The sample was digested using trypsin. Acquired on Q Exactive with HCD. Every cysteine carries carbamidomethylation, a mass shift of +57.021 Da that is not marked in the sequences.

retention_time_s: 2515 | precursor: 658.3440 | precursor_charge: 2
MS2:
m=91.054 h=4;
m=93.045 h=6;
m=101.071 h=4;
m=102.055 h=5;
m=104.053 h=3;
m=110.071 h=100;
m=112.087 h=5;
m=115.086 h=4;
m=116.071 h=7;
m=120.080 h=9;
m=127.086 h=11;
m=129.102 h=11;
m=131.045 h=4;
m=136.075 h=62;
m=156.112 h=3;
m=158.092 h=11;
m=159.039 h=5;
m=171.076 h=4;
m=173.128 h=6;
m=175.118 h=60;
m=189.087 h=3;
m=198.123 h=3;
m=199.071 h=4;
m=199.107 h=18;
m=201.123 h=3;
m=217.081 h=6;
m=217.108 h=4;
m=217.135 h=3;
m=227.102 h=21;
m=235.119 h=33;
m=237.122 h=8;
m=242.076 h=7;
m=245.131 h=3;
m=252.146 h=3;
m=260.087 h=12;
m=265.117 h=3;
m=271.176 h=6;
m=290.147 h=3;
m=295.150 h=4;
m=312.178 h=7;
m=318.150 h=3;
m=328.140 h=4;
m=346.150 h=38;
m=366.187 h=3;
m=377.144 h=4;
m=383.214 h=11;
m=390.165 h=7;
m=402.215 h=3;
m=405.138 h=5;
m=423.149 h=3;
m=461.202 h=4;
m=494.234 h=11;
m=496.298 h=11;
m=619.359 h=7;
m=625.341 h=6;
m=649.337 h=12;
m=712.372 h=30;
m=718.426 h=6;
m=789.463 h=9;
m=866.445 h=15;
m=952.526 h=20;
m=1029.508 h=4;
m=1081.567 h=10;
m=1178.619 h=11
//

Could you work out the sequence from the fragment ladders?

Precursor neutral mass is 1314.673 Da (m/z 658.3440, charge state 2+).

Starting from water plus a proton (19.018), the y series reads from the C-terminus:
y1 175.118: +156.100 = R
y? 619.359: +444.241 = residues left unassigned
y? 718.426: +99.067 = V
y? 789.463: +71.037 = A
y? 952.526: +163.063 = Y
y? 1081.567: +129.041 = E
y? 1178.619: +97.052 = P
End of the y ladder to MH+: 137.06 = H

That gives HPEYAV[444.241 Da]R; these steps do not settle the rest.

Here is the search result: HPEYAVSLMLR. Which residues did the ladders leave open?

The gap of 444.241 is SLML, calculated 444.241.
The peptide's calculated mass is 1314.675 Da.

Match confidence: 0.99
Assigned peaks: 102.055 immonium E | 104.053 immonium M | 110.071 immonium H | 112.087 immonium R-NH3 | 136.075 immonium Y | 158.092 y1-NH3 | 173.128 int. SL-CO | 175.118 y1 | 199.107 int. PE-CO | 201.123 int. SL | 217.108 b2-H2O | 217.135 int. LM-CO | 227.102 int. PE | 235.119 b2 | 245.131 int. LM | 271.176 y2-NH3 | 346.150 b3-H2O | 390.165 int. PEY | 402.215 y3-NH3 | 461.202 int. PEYA | 619.359 y5 | 649.337 precursor-H2O^2 | 718.426 y6 | 789.463 y7 | 952.526 y8 | 1081.567 y9 | 1178.619 y10